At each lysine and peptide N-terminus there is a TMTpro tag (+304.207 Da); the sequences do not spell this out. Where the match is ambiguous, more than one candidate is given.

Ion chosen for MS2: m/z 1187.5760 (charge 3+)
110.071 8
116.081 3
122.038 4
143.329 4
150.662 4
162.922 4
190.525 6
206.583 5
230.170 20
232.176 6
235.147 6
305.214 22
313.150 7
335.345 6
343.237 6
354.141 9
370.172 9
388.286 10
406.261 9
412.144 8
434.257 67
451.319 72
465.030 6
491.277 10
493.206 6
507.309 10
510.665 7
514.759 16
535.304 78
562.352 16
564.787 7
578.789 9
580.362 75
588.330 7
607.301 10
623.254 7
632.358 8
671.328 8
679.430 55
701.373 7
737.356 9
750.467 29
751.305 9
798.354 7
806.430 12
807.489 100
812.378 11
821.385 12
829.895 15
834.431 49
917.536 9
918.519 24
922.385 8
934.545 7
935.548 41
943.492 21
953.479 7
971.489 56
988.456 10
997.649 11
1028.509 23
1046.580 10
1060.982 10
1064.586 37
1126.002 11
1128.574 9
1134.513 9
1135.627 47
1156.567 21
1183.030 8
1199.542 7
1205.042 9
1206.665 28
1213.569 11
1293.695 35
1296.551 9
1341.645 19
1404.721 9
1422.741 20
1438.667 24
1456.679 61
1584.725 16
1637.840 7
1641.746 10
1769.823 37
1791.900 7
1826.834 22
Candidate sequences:
1. ETPW(ox)HGQGQDQGQGPSQESAAEQGAVEK (80%)
2. ETP(ox)WHGQGQDQGQGPSQESAAEQGAVEK (10%)
The fragments leave the site open.
From protein: Synaptophysin-like protein 2 (Sypl2, O89104)
Species: Mus musculus
Neutral mass: 3559.706 Da
Fragment matches under the best match:
  110.071 imm(H)
  305.214 whole tag
  313.150 int PSQ
  370.172 int QGPS
  406.261 a1
  434.257 b1
  451.319 y1
  507.309 a2
  514.759 b6++
  535.304 b2
  562.352 y2-H2O
  578.789 b7++
  580.362 y2
  607.301 b8++
  632.358 b3
  671.328 b9++
  679.430 y3
  750.467 y4
  806.430 a4
  807.489 y5
  812.378 b12-H2O++
  821.385 b12++
  834.431 b4
  917.536 y6-H2O
  918.519 y6-NH3
  935.548 y6
  943.492 a5
  953.479 b5-H2O
  971.489 b5
  1028.509 b6
  1046.580 y7-H2O
  1060.982 b17-H2O++
  1064.586 y7
  1126.002 b18-NH3++
  1128.574 a7
  1134.513 b18++
  1135.627 y8
  1156.567 b7
  1205.042 b20-NH3++
  1206.665 y9
  1293.695 y10
  1341.645 b9
  1404.721 y11-H2O
  1422.741 y11
  1438.667 b10-H2O
  1456.679 b10
  1584.725 b11
  1637.840 y13
  1641.746 b12
  1769.823 b13
  1791.900 y15
  1826.834 b14

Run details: Organism of origin: Mus musculus. Digested with trypsin. Spectra from Orbitrap Fusion Lumos.